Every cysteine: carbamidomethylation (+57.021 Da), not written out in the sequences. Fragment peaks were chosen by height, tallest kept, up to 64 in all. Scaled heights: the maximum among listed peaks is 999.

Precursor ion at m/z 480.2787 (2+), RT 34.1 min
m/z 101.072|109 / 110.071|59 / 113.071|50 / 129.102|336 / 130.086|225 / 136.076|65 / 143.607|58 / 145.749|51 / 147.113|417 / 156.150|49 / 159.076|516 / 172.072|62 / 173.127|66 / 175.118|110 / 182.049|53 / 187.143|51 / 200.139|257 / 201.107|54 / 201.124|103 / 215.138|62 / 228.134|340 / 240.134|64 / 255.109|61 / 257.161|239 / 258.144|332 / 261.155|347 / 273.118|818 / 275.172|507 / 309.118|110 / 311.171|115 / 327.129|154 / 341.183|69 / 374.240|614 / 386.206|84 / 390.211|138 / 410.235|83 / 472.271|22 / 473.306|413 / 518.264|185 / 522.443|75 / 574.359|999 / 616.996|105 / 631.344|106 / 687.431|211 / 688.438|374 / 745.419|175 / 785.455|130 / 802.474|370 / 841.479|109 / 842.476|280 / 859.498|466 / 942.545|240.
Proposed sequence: TGNLTVVQK [very high, 99%]
Modifications: none
Chemical formula: C41H74N12O14
Cleavages seen: 7 of 8
Protein's organism: Drosophila melanogaster
Order taken from the database: T1-G2
Peak labels:
m/z 101.072|109 <imm(Q)> / 110.071|59 <?> / 113.071|50 <?> / 129.102|336 <y1-18> / 130.086|225 <y1-17> / 136.076|65 <?> / 143.607|58 <?> / 145.749|51 <?> / 147.113|417 <y1> / 156.150|49 <?> / 159.076|516 <b2> / 172.072|62 <internal GN> / 173.127|66 <internal TV-28> / 175.118|110 <?> / 182.049|53 <?> / 187.143|51 <internal LT-28> / 200.139|257 <internal NL-28> / 201.107|54 <?> / 201.124|103 <internal TV> / 215.138|62 <internal LT> / 228.134|340 <internal NL> / 240.134|64 <?> / 255.109|61 <b3-18> / 257.161|239 <y2-18> / 258.144|332 <y2-17> / 261.155|347 <?> / 273.118|818 <b3> / 275.172|507 <y2> / 309.118|110 <?> / 311.171|115 <?> / 327.129|154 <?> / 341.183|69 <?> / 374.240|614 <y3> / 386.206|84 <b4> / 390.211|138 <?> / 410.235|83 <?> / 472.271|22 <?> / 473.306|413 <y4> / 518.264|185 <?> / 522.443|75 <?> / 574.359|999 <y5> / 616.996|105 <?> / 631.344|106 <?> / 687.431|211 <y6> / 688.438|374 <?> / 745.419|175 <?> / 785.455|130 <?> / 802.474|370 <?> / 841.479|109 <y8-17> / 842.476|280 <?> / 859.498|466 <?> / 942.545|240 <?>.

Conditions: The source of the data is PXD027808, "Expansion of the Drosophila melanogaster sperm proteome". The sample was prepared from Drosophila melanogaster. Experimental condition: strain: w1118; material: sperm from seminal vesicles; time: 7 days old; medium: cornmeal medium. The proteins underwent trypsin digestion. The experiment used Q Exactive as its mass spectrometer.